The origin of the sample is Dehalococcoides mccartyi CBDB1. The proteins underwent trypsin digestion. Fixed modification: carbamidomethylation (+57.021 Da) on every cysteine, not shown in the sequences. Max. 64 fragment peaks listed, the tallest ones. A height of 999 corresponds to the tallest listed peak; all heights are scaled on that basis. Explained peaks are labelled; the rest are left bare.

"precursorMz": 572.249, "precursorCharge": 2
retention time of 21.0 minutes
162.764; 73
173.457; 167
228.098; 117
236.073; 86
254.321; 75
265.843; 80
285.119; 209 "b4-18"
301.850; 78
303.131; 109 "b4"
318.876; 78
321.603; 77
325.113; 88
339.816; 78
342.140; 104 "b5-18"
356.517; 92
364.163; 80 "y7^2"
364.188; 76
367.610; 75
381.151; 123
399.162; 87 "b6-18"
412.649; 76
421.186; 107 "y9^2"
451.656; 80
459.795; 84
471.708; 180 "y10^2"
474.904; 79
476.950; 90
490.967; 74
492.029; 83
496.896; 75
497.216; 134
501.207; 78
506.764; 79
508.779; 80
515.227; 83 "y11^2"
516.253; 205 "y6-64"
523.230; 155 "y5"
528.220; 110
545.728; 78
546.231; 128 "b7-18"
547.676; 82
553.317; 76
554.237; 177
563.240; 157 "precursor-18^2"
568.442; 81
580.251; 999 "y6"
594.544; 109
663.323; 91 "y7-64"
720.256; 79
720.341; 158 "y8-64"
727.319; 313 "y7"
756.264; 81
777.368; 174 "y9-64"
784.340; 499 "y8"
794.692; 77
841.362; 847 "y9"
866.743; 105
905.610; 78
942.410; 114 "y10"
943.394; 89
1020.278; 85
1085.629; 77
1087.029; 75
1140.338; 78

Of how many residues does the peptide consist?
Length: 13 residues.

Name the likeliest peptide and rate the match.
GGSTGGFGGGM(ox)SR
How sure: 99%

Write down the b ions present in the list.
b4.

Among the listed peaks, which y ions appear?
y5, y6, y7, y8, y9, y10 and y11.

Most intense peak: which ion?
You are looking at y6 at m/z 580.251, which corresponds to the last 6 residues (GGGMSR), charge 1+.